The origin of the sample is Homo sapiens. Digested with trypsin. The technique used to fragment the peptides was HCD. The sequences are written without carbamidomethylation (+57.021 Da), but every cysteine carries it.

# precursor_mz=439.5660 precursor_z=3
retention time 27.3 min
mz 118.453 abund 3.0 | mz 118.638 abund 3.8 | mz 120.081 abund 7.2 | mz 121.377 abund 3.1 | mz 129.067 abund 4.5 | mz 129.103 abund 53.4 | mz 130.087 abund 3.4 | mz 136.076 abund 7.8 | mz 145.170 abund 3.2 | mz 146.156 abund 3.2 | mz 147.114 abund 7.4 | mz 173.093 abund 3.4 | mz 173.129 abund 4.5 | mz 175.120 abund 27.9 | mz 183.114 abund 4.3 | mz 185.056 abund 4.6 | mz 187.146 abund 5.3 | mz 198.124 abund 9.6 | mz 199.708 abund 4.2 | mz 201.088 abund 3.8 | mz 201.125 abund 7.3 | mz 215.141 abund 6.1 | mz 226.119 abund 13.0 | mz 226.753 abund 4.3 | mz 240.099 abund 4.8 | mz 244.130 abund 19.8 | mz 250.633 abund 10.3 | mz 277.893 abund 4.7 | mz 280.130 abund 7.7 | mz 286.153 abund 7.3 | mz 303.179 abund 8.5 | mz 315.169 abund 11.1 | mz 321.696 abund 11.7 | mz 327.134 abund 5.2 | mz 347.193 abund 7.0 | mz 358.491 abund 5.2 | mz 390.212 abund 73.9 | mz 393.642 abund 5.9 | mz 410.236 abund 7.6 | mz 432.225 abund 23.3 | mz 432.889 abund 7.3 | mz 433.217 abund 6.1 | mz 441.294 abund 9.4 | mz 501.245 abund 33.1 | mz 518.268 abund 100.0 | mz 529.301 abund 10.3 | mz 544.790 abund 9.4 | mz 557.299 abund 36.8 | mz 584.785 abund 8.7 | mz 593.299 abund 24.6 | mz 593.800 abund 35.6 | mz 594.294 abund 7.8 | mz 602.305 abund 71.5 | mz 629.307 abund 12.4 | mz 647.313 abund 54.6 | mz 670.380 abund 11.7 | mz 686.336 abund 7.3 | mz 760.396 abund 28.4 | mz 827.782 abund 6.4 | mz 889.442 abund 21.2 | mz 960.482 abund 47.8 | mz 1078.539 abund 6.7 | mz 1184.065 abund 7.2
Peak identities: [(175.120, "y1 +R"), (303.179, "y2 +Q"), (390.212, "y3 +S"), (518.268, "y4 +Q"), (647.313, "y5 +E"), (760.396, "y6 +I"), (889.442, "y7 +E"), (960.482, "y8 +A"), (544.790, "y9++ +K"), (602.305, "y10++ +N[+0.9840]"), (557.299, "b5"), (670.380, "b6 +I"), (286.153, "y2-NH3"), (501.245, "y4-NH3"), (250.633, "y4-H2O++"), (629.307, "y5-H2O"), (593.299, "y10-H2O++"), (201.125, "a2"), (529.301, "a5"), (173.093, "AE-CO internal"), (201.088, "AE internal"), (244.130, "N[+0.9840]K internal"), (315.169, "N[+0.9840]KA internal"), (593.800, "y10-H2O++ 13C")]
Hits:
1) LN[+0.9840]KAEIEQSQR (confident, 99%)
Formula: C54H93N17O21
Calculated mass: 1315.6732 Da
Intensity explained: 69%
Source protein: Ras-related protein Rab-28 (RAB28, P51157)
Protein positions: 182-192
Protein's organism: Homo sapiens
Measured neutral mass: 1315.676 Da